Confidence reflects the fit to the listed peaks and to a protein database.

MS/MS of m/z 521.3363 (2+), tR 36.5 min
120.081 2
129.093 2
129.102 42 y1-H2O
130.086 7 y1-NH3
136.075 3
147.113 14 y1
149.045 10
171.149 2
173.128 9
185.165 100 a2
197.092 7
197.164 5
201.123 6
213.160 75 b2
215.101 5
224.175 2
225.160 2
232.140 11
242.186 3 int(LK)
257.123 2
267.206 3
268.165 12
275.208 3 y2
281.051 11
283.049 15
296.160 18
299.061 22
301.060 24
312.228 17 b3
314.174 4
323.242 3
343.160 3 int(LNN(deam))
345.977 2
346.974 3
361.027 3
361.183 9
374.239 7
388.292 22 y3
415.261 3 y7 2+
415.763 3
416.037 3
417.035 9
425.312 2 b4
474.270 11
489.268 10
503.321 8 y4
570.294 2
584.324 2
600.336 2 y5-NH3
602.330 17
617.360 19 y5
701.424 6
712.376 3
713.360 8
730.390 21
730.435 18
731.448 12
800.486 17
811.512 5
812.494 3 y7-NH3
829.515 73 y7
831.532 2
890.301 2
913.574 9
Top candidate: LVVLNN(deam)LKK
Match confidence: 98%
PTMs: deamidation on N6; Calculated mass: 1040.6594 Da; Bond coverage: 7 of 8; Neutral mass: 1040.658 Da; Order not shown by the fragments: L1-V2

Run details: The sample was taken from Homo sapiens. Digested with trypsin. Ions fragmented via HCD.